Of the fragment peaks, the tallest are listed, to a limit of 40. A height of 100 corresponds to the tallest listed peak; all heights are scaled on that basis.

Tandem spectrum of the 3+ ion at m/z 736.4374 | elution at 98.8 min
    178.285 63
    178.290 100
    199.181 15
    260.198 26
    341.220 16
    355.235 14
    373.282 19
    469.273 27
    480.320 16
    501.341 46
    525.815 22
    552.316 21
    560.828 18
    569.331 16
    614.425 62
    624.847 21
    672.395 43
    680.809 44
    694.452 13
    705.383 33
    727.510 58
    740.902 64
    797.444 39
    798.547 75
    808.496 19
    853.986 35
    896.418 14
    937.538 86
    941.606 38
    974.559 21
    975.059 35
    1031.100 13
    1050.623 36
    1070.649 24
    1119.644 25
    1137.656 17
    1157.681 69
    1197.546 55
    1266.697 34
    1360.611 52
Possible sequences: {"LPVVATLNELSEE[Methyl]ALIQILK": "80%", "PLVVATLNELSEE[Methyl]ALIQILK": "5%"}
Two adjacent residues could be the other way round.
Marked peaks (top candidate): y2 +LK (260.198), y3 +I (373.282), y4 +Q (501.341), y5 +I (614.425), y6 +L (727.510), y7 +A (798.547), y8 +E[Methyl] (941.606), y9 +E (1070.649), y10 +S (1157.681), b5 (480.320), b7 +TL (694.452), b8 +N (808.496), b9 +E (937.538), b10 +L (1050.623), b11 +S (1137.656), b12 +E (1266.697), b11-H2O (1119.644), internal-LIQ (355.235)

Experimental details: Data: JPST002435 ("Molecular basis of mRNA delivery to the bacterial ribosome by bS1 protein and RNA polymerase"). The sample derives from Escherichia coli. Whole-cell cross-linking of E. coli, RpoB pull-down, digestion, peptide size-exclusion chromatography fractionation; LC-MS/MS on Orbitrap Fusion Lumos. Recorded for this sample: fraction: peptide SEC fraction 6. Protein digestion was performed with trypsin. The spectra come from Orbitrap Fusion Lumos, and fragmentation was by HCD.